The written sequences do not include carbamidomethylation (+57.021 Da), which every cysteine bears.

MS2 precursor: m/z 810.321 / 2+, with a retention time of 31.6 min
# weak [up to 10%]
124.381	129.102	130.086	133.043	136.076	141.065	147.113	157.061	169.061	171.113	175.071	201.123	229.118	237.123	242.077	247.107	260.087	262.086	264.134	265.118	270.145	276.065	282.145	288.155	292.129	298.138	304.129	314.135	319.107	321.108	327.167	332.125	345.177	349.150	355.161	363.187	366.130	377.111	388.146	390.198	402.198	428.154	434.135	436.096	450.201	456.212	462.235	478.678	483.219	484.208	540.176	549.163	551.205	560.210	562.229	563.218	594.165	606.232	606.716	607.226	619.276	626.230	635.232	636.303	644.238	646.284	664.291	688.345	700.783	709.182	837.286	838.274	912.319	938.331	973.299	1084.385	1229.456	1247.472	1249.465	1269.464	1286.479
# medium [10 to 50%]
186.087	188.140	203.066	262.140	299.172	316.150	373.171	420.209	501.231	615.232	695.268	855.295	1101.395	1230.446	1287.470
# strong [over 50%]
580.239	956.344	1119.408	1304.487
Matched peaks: 129.102 -> y1-18, 130.086 -> y1-17, 133.043 -> imm. C(cam), 136.076 -> imm. Y, 147.113 -> y1, 171.113 -> IG internal, 175.071 -> a2, 186.087 -> GQ internal, 201.123 -> DI-28 internal, 203.066 -> b2, 229.118 -> DI internal, 237.123 -> YT-28 internal, 247.107 -> YT-18 internal, 262.086 -> TC internal, 262.140 -> y2, 264.134 -> QY-28 internal, 265.118 -> YT internal, 276.065 -> CD internal, 288.155 -> a3, 292.129 -> QY internal, 298.138 -> b3-18, 299.172 -> IGQ internal, 316.150 -> b3, 319.107 -> CGT internal, 345.177 -> y3-18, 349.150 -> GQY internal, 355.161 -> b4-18, 363.187 -> y3, 373.171 -> b4, 377.111 -> TCD internal, 402.198 -> y4-18, 420.209 -> y4, 428.154 -> y7^2, 434.135 -> DCGT internal, 436.096 -> CDC internal, 450.201 -> GQYT internal, 462.235 -> IGQY internal, 478.678 -> y8^2, 483.219 -> b5-18, 484.208 -> b5-17, 501.231 -> b5, 540.176 -> YTCD internal, 551.205 -> y9-18^2, 560.210 -> y9^2, 562.229 -> y5-18, 563.218 -> y5-17, 580.239 -> y5, 615.232 -> y10-18^2, 636.303 -> a6, 644.238 -> y11-17^2, 646.284 -> b6-18, 664.291 -> b6, 695.268 -> y6, 700.783 -> y12-17^2, 837.286 -> y7-18, 838.274 -> y7-17, 855.295 -> y7, 938.331 -> y8-18, 956.344 -> y8, 1101.395 -> y9-18, 1119.408 -> y9, 1229.456 -> y10-18, 1230.446 -> y10-17, 1247.472 -> y10, 1286.479 -> y11-18, 1287.470 -> y11-17, 1304.487 -> y11
Possible peptides:
1) SDIGQYTCDCGTDK (confidence 99%)
Modifications: only the fixed ones
Molecular formula: C63H98N18O28S2
Monoisotopic mass: 1618.6239 Da
Bond coverage: 12 of 13
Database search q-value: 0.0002
Residues whose order the peaks leave open: S1-D2

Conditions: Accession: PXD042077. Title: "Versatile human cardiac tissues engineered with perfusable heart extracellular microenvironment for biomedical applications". Taxon: Sus scrofa domesticus. Experimental condition: material: decellularized heart extracellular matrix hydrogel. Proteolysis was carried out with trypsin. The instrument in this experiment was Q Exactive HF; ions were fragmented by HCD.